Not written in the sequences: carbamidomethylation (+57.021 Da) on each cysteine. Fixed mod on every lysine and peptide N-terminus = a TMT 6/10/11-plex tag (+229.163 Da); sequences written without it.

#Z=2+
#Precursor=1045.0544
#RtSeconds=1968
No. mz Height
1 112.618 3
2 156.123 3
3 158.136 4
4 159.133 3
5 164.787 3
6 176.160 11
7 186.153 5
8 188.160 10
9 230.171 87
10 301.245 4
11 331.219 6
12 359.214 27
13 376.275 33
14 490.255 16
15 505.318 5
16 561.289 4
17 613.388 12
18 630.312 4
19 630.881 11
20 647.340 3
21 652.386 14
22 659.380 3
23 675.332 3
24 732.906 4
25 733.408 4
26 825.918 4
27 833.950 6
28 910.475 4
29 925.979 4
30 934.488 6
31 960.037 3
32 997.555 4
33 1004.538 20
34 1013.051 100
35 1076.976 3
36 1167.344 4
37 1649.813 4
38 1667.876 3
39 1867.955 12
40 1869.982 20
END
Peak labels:
  376.275 y1 +K
  505.318 y2 +E
  652.386 y3 +F
  910.475 y5 +EE
  359.214 b1 +E
  490.255 b2 +M
  561.289 b3 +A
  675.332 b4 +N
  1649.813 b10-CH4SO
  331.219 a1
  647.340 a4
  1013.051 p-CH4SO 2+
  230.171 tag ion
Match: EMANM(ox)KEEFEK, probability 99%
PTMs: oxidation on M5 | Calculated monoisotopic mass: 2088.0840 Da | Share of listed intensity explained: 64% | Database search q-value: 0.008 | Protein: Myosin-1 (Myh1, Q5SX40) | Measured neutral mass: 2088.094 Da | Stretches of unproven order: M5-K6

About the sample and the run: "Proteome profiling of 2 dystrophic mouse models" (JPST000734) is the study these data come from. The material is from Mus musculus. Sample details: strain: C57BL/6 background; material: tibialis anterior muscle; health: mixed: healthy and Duchenne muscular dystrophy models; time: 16 weeks of age; multiplexed genotypes: wild type, mdx, mdx52 (3 mice each); fraction: IEF fraction 53. Proteins were subjected to digestion with trypsin. How were the spectra acquired? On Q Exactive, using HCD.